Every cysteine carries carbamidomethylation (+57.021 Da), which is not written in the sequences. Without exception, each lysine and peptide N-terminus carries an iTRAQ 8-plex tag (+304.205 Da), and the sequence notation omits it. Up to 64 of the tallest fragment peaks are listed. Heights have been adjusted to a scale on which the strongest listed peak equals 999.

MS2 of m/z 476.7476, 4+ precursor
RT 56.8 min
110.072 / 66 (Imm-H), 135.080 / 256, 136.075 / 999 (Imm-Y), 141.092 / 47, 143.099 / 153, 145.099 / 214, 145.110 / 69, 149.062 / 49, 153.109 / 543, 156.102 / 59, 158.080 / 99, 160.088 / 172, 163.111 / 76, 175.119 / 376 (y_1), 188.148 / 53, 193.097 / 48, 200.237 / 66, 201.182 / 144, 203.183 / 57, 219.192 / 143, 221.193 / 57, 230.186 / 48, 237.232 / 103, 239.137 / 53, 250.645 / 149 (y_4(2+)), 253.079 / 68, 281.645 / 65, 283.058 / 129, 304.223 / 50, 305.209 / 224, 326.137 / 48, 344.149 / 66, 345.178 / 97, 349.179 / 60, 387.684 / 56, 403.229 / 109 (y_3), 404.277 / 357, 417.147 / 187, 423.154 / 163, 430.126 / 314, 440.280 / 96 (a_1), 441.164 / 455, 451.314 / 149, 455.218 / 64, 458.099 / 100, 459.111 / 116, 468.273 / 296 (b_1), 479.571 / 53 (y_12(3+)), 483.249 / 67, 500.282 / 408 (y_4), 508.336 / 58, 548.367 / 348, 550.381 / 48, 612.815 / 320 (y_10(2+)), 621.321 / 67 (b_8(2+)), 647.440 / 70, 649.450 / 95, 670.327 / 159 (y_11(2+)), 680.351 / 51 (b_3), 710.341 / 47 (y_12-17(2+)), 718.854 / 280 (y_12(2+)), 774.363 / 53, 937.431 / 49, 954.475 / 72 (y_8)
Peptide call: YPDNRPHGYPLDR
Est. probability: 0.99
Modified residues: only the fixed ones; Formula: C78[13C]7H126N25[15N]O24; Theoretical neutral mass: 1902.9643 Da; Bond coverage: 8 of 12; Residues the ladder does not order: N4-R5, P6-G8, L11-D12

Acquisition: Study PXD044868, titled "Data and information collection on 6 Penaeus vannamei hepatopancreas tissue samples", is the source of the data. Species sampled: Penaeus vannamei. Sample conditions: material: hepatopancreas; treatment: white spot syndrome virus infection; time: 12 h post infection. Digest: trypsin. Spectra from Q Exactive HF.